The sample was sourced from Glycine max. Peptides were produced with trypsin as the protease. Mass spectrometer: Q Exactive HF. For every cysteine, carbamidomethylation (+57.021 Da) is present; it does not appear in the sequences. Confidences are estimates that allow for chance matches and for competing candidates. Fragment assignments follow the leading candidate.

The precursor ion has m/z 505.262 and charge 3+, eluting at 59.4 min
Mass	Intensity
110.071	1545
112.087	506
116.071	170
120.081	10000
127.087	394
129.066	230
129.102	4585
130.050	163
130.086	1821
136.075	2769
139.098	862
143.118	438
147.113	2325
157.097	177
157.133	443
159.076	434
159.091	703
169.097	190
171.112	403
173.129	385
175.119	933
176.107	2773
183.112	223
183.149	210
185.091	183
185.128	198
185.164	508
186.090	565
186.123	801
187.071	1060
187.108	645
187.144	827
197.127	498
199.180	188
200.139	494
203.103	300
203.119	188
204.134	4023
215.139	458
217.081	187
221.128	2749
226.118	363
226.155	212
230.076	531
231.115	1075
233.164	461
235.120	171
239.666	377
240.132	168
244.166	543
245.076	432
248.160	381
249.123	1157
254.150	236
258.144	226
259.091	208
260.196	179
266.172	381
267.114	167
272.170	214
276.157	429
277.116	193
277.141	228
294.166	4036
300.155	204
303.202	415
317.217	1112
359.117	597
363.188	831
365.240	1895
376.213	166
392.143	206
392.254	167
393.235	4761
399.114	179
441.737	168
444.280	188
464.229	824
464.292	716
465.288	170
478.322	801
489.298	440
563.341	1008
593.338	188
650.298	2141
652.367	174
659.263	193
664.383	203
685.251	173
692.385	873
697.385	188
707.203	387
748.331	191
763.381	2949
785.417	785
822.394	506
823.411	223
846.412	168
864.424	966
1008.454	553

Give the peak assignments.
147.113 is y1 | 204.134 is y2 | 317.217 is y3 | 464.292 is y4 | 593.338 is y5 | 822.394 is y7 | 1008.454 is y9 | 294.166 is b2 | 393.235 is b3 | 563.341 is b5 | 692.385 is b6 | 129.102 is y1-H2O | 130.086 is y1-NH3 | 186.123 is y2-H2O | 187.108 is y2-NH3 | 276.157 is b2-H2O | 277.141 is b2-NH3 | 376.213 is b3-NH3 | 489.298 is b4-NH3 | 266.172 is a2 | 365.240 is a3 | 664.383 is a6 | 143.118 is int. IG-CO | 159.076 is int. GE-CO | 171.112 is int. IG | 187.071 is int. GE | 217.081 is int. DE-CO | 230.076 is int. ND | 245.076 is int. DE | 277.116 is int. EF | 300.155 is int. IGE | 359.117 is int. END | 392.143 is int. DEF | 110.071 is imm. H | 112.087 is imm. R-NH3 | 120.081 is imm. F

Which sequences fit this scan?
RHVIGENDEFIGK (prob. 99%)
Looks chimeric with: FTLGETSEK/2 at m/z 506.25, with 249.123 is b2 | 363.188 is y3 | 650.298 is y6 | 763.381 is y7 | 864.424 is y8